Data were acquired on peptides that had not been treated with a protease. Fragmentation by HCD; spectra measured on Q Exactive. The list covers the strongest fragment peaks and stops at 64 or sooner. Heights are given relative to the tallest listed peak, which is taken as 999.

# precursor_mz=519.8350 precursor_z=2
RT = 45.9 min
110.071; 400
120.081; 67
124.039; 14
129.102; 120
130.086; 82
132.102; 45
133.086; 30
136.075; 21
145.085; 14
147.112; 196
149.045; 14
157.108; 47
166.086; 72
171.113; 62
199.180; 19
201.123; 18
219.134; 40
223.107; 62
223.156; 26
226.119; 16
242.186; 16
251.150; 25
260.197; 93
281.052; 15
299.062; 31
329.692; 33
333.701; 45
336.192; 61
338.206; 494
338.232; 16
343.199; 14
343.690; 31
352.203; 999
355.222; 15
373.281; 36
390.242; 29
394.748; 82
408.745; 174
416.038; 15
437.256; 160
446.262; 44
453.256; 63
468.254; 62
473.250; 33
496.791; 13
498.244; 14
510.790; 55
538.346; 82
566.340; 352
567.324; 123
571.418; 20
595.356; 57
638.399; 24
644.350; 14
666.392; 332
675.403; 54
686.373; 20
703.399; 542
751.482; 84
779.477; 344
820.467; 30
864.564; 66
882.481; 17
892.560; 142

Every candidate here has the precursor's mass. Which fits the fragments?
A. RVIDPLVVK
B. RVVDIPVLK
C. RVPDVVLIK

RVPDVVLIK, option C. Count of matched b and y ions: 2 for A, 5 for B and 11 for C.

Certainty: 99%
Marked peaks: 129.102 is y1-18, 130.086 is y1-17, 147.112 is y1, 226.119 is b4-17^2, 242.186 is y2-18, 260.197 is y2, 333.701 is b6^2, 373.281 is y3, 390.242 is b7^2, 468.254 is b4, 567.324 is b5, 571.418 is y5, 638.399 is a6, 666.392 is b6, 751.482 is a7, 779.477 is b7, 864.564 is a8, 892.560 is b8
Likely also present: RPAQLHIGF/2 at m/z 519.80, with 166.086 is y1, 223.107 is y2, 336.192 is y3, 453.256 is b4, 473.250 is y4, 566.340 is b5, 703.399 is b6, 882.481 is y8